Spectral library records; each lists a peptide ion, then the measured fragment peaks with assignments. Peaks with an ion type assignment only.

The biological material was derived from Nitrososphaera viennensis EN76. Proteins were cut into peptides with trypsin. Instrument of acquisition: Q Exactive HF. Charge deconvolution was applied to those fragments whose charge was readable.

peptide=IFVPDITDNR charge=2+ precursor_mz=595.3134
```text
86.097|0.332 "Imm-L/I"
120.081|0.133 "Imm-F"
175.119|0.050 "y1"
233.165|0.344 "a2"
261.160|0.602 "b2"
289.162|0.169 "y2"
618.320|0.194 "y5"
733.346|0.104 "y6"
830.400|1.000 "y7"
929.465|0.096 "y8"
```
P(correct): 0.99